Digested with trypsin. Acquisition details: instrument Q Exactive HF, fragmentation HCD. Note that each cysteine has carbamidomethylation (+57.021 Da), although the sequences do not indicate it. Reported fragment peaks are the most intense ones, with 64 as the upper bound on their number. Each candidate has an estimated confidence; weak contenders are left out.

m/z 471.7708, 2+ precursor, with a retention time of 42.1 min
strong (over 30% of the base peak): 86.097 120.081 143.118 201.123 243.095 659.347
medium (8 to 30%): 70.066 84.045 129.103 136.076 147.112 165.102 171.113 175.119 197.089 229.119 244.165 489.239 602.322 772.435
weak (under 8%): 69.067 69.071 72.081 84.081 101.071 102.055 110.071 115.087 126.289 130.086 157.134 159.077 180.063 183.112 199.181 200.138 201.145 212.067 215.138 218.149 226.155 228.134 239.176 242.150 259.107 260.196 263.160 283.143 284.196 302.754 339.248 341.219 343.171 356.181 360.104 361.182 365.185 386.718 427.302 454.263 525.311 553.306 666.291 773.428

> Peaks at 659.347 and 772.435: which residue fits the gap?
A gap of 113.088 fits leucine or isoleucine (L/I), residue mass 113.084.

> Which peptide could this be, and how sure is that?
GLIGIQGER
How sure: confident, 99%
Other contenders: nothing close

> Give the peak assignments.
| m/z | ion |
|---|---|
| 175.119 | y1+ |
| 361.182 | y3+ |
| 489.239 | y4+ |
| 602.322 | y5+ |
| 659.347 | y6+ |
| 772.435 | y7+ |
| 386.718 | y7++ |
| 171.113 | b2+ |
| 284.196 | b3+ |
| 341.219 | b4+ |
| 343.171 | y3-H2O+ |
| 143.118 | a2+ |
| 84.045 | Imm-E-H2O |
| 86.097 | Imm-L/I |
| 101.071 | Imm-Q |
| 102.055 | Imm-E |

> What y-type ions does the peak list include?
y1, y3, y4, y5, y6 and y7.

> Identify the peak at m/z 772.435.
The peak at m/z 772.435 is y7+: the last 7 residues (IGIQGER), charge 1+.

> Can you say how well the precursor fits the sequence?
Calculation gives m/z 471.7720, hence an error of -2.5 ppm.